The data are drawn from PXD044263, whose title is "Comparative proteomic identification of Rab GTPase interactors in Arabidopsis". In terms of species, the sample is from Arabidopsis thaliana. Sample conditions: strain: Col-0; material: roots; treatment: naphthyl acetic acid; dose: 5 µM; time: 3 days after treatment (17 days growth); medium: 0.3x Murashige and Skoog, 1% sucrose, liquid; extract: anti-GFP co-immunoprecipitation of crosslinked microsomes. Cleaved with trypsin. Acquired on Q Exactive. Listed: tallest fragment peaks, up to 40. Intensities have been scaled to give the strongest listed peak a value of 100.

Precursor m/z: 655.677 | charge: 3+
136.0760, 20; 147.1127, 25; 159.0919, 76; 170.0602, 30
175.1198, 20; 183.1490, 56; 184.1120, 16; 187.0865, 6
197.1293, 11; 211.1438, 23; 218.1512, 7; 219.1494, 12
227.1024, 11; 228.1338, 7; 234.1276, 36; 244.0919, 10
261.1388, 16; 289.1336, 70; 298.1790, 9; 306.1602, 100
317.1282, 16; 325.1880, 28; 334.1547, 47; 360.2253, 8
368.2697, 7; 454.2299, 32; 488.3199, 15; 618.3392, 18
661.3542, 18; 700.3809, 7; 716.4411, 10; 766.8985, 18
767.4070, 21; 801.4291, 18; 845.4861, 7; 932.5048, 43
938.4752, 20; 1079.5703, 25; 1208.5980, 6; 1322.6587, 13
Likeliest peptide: WFVPLNEFSELDKAAAK 0.99
Mods: none
Monoisotopic mass: 1964.0044 Da
Share of listed intensity explained: 63%
Backbone bonds with an ion: 12 of 16
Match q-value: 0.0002
Neutral mass: 1964.009 Da
Order not shown by the fragments: W1-F2, P4-L5, L11-D12
Marked peaks:
ion	m/z
y(1)	147.1127
y(2)	218.1512
y(4)	360.2253
y(5)	488.3199
y(7)	716.4411
y(8)	845.4861
y(9)	932.5048
y(10)	1079.5703
y(11)	1208.5980
y(12)	1322.6587
y(14)++	766.8985
b(2)	334.1547
a(2)	306.1602
int PL-CO	183.1490
int VP	197.1293
int PL	211.1438
int LN	228.1338
int NE	244.0919
int PLN	325.1880
int PLNE	454.2299
W immonium	159.0919
y(14)++ isotope	767.4070